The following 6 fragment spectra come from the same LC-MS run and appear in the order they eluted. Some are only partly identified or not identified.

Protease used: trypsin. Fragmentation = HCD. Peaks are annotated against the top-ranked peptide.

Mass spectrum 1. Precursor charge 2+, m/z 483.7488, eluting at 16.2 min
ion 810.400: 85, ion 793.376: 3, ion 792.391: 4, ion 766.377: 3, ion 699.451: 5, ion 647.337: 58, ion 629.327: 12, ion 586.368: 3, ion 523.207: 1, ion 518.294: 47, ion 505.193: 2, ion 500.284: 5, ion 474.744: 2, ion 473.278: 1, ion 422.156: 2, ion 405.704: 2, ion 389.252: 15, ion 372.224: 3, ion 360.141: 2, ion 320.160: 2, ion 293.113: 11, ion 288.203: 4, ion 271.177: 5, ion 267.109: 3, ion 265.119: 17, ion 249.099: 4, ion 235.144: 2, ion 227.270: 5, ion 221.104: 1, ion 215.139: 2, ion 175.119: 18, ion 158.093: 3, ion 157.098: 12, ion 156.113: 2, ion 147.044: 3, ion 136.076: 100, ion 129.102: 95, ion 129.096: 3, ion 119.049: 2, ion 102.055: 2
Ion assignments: [(102.055, "Imm-E"), (129.102, "a2"), (136.076, "Imm-Y"), (157.098, "b2"), (158.093, "y1-NH3"), (175.119, "y1"), (215.139, "internal TI"), (265.119, "internal YE-CO"), (271.177, "y2-NH3"), (288.203, "y2"), (293.113, "internal YE"), (320.160, "b3"), (360.141, "internal EET"), (372.224, "y3-NH3"), (389.252, "y3"), (405.704, "y6^2"), (422.156, "internal YEE"), (474.744, "p-H2O^2"), (500.284, "y4-H2O"), (518.294, "y4"), (523.207, "internal YEET"), (629.327, "y5-H2O"), (647.337, "y5"), (793.376, "y6-NH3"), (810.400, "y6")]
Assignment: GVYEETIR [0.99]
Modified residues: none
Precursor mass error: +1.3 ppm
Order not shown by the fragments: G1-V2

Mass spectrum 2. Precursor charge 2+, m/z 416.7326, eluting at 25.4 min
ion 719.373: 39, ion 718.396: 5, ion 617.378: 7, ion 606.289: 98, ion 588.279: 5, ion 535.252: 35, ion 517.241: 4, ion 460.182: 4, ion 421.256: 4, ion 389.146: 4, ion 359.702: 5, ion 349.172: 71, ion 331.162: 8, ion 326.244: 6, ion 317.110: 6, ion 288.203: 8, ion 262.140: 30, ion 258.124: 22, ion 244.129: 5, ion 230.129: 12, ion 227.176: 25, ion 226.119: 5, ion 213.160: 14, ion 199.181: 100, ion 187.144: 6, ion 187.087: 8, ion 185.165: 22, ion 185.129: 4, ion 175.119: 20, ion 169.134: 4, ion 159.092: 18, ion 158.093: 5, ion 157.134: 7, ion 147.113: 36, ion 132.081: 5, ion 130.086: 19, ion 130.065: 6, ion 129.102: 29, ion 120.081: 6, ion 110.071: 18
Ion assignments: [(129.102, "y1-H2O"), (130.086, "y1-NH3"), (147.113, "y1"), (157.134, "internal LA-CO"), (159.092, "Imm-W"), (185.129, "internal LA"), (199.181, "a2"), (227.176, "b2"), (230.129, "internal AW-CO"), (244.129, "y2-H2O"), (258.124, "internal AW"), (262.140, "y2"), (331.162, "y3-H2O"), (349.172, "y3"), (389.146, "internal WSD"), (460.182, "internal AWSD"), (517.241, "y4-H2O"), (535.252, "y4"), (588.279, "y5-H2O"), (606.289, "y5"), (719.373, "y6")]
Assignment: LLAWSDK [0.99]
Modified residues: none
Precursor mass error: +1.9 ppm
Order not shown by the fragments: none

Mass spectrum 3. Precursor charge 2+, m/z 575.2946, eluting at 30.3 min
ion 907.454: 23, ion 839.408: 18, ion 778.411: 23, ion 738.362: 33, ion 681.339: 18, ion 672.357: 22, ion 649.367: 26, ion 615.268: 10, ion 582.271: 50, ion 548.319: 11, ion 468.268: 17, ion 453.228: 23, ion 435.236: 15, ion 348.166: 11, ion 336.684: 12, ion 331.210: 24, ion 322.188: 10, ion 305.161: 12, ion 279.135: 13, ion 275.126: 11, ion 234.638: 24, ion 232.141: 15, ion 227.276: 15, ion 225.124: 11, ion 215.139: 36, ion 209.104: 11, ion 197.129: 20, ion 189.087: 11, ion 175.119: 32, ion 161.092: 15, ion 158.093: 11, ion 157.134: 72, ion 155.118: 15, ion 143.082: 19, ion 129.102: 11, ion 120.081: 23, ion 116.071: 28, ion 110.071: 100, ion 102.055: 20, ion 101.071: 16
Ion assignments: [(102.055, "a1"), (215.139, "a2"), (225.124, "b2-H2O"), (279.135, "y2"), (435.236, "y3"), (548.319, "y4"), (649.367, "y5"), (778.411, "y6"), (907.454, "y7")]
Assignment: ELEETIRPY [0.99]
Modified residues: none
Precursor mass error: +2.9 ppm
Order not shown by the fragments: E1-L2, P8-Y9

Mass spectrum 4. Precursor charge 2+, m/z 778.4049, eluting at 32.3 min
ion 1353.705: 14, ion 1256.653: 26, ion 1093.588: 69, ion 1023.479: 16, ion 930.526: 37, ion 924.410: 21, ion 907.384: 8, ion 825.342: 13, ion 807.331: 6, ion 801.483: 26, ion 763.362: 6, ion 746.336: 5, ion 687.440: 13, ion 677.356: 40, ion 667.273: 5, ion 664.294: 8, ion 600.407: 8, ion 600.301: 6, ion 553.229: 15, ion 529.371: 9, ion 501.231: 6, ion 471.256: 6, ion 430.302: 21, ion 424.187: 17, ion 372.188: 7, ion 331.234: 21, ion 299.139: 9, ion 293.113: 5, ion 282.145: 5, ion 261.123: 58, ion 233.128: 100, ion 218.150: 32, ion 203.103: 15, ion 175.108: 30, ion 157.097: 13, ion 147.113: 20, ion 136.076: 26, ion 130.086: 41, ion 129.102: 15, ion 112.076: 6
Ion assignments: [(129.102, "y1-H2O"), (130.086, "y1-NH3"), (136.076, "Imm-Y"), (147.113, "y1"), (175.108, "a2"), (203.103, "b2"), (218.150, "y2"), (233.128, "internal PY-CO"), (261.123, "internal PY"), (282.145, "b3-H2O"), (293.113, "internal YE"), (331.234, "y3"), (372.188, "internal NSAV"), (424.187, "internal PYY"), (430.302, "y4"), (529.371, "y5"), (553.229, "internal PYYE"), (600.407, "y6"), (667.273, "internal PYYEN"), (677.356, "y12^2"), (687.440, "y7"), (801.483, "y8"), (930.526, "y9"), (1093.588, "y10"), (1256.653, "y11"), (1353.705, "y12")]
Assignment: TTPYYENSAVVIAK [0.99]
Modified residues: none
Precursor mass error: +1.5 ppm
Order not shown by the fragments: none

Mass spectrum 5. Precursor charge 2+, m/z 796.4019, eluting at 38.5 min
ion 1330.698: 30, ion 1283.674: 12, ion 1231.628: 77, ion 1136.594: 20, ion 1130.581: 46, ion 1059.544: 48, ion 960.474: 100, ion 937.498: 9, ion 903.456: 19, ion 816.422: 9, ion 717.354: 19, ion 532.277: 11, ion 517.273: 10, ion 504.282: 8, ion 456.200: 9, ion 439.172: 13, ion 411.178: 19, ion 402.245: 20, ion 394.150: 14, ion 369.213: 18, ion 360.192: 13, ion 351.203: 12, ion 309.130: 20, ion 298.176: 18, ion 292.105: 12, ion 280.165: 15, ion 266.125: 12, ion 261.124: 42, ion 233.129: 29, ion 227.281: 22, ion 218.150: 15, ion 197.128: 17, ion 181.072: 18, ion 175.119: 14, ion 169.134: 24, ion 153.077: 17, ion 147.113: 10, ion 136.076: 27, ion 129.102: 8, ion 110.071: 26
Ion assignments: [(110.071, "Imm-H"), (129.102, "y1-H2O"), (136.076, "Imm-Y"), (147.113, "y1"), (153.077, "a1"), (181.072, "b1"), (218.150, "y2"), (292.105, "b2-NH3"), (309.130, "b2"), (360.192, "y6-H2O^2"), (439.172, "b3-NH3"), (456.200, "b3"), (937.498, "y8"), (1136.594, "y10"), (1283.674, "y11")]
Assignment: (carb)-HQFAQSLNYEIAK [0.90]
Modified residues: carbamylation on the N-terminus
Precursor mass error: +6.4 ppm
Order not shown by the fragments: A4-Q5, S6-I11

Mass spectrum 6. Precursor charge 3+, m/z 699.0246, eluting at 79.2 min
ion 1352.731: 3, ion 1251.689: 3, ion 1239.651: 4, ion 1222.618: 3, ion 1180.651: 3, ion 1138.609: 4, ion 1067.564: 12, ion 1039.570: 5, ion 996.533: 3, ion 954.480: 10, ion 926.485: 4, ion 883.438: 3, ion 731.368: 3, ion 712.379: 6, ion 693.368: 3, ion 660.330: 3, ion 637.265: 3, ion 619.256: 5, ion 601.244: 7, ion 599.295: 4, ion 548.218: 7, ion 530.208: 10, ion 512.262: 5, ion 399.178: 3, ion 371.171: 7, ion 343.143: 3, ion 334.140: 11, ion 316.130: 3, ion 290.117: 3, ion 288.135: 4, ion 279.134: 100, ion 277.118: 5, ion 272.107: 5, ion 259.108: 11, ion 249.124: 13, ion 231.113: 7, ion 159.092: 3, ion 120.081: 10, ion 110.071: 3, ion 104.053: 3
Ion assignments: [(104.053, "Imm-M"), (110.071, "Imm-H"), (120.081, "Imm-F"), (249.124, "a2"), (259.108, "b2-H2O"), (272.107, "internal GMT-H2O"), (277.118, "b2"), (279.134, "y2"), (290.117, "internal GMT"), (316.130, "b3-H2O"), (334.140, "b3"), (399.178, "internal HGGF"), (548.218, "b5-H2O"), (619.256, "b6-H2O"), (637.265, "b6")]
Assignment: EFGMTAIANGISLHGGFLPY [0.60]